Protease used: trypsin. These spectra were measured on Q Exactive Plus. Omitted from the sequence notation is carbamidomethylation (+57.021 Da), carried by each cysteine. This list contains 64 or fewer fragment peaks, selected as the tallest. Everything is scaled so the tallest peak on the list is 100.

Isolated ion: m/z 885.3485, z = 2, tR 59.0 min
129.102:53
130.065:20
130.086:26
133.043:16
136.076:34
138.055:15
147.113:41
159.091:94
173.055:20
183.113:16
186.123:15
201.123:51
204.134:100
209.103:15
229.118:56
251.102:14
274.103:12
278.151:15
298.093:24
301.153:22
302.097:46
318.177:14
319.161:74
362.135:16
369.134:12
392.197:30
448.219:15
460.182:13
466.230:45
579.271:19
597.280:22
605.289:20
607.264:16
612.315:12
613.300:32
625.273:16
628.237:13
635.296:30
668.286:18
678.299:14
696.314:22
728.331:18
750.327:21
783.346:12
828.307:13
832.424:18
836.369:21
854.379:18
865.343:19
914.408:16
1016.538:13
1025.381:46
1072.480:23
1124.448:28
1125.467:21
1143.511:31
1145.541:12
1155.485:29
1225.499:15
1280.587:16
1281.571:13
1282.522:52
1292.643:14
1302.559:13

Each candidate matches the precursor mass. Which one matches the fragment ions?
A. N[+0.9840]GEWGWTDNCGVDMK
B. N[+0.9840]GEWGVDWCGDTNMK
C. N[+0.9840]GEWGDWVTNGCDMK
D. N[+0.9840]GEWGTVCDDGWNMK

It is D, N[+0.9840]GEWGTVCDDGWNMK. Matched b and y ions by option: 6 for A, 7 for B, 6 for C and 12 for D.

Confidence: 98%
Annotation: y1-H2O at 129.102 | y1-NH3 at 130.086 | immonium C(cam) at 133.043 | y1 at 147.113 | immonium W at 159.091 | b2 at 173.055 | a3 at 274.103 | y2 at 278.151 | b3 at 302.097 | y3 at 392.197 | b6-H2O at 628.237 | y5 at 635.296 | y6 at 750.327 | y7 at 865.343 | y8 at 1025.381 | y9 at 1124.448 | y10 at 1225.499 | y11 at 1282.522